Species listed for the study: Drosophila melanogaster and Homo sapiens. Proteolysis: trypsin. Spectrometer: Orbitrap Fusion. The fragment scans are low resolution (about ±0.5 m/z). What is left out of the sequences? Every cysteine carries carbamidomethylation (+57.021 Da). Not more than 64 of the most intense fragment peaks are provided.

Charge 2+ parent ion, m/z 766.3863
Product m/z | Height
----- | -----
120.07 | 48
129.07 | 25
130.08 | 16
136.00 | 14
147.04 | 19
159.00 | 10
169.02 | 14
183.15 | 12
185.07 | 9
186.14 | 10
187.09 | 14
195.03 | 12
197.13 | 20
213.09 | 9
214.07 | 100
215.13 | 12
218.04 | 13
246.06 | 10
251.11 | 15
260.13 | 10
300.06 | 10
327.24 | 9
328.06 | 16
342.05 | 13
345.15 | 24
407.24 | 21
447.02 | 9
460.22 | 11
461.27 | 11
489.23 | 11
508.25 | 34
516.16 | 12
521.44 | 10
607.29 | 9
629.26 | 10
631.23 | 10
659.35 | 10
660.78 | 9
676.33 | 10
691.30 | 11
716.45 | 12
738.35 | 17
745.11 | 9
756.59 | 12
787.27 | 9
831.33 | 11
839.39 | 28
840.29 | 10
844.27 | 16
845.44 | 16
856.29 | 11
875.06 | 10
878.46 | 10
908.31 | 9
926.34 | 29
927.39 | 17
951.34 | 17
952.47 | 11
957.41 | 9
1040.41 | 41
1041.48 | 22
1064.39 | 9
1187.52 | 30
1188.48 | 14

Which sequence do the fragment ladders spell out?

The precursor is at m/z 766.3863, its charge is 2+, and its neutral mass is 1530.758 Da.

y ions in order from the C-terminus, measured from water plus a proton (19.018):
y1 147.04: +128.02 = K/Q
y2 260.13: +113.09 = L/I
y3 407.24: +147.11 = F
y4 508.25: +101.01 = T
y5 607.29: +99.04 = V
y6 738.35: +131.06 = M
y7 839.39: +101.04 = T
y8 926.34: +86.95 = S
y9 1040.41: +114.07 = N
y10 1187.52: +147.11 = F
The gap from the last y ion to the whole peptide (MH+) is 344.25, which corresponds to a gap, not read here

b series, N-terminal residue first, counted from a proton (1.007):
b2 214.07: +213.06 = a gap (could be G + R, or N + V, in either order)
b3 345.15: +131.08 = M

Partial sequence: <213.06>MFNSTMVTFL(K/Q). Any L could be I.

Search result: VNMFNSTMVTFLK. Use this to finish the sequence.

213.06 Da is VN, whose residues add up to 213.111.
Whole peptide: calculated 1530.757 Da, measured 1530.758.

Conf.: 99%
Fragment matches:
147.04  y1 +K
260.13  y2 +L
407.24  y3 +F
508.25  y4 +T
607.29  y5 +V
738.35  y6 +M
839.39  y7 +T
926.34  y8 +S
1040.41  y9 +N
1187.52  y10 +F
214.07  b2 +VN
345.15  b3 +M
129.07  y1-H2O
328.06  b3-NH3
908.31  b8-NH3
186.14  a2
120.07  F immonium
840.29  y7 isotope
927.39  y8 isotope
1041.48  y9 isotope
1188.48  y10 isotope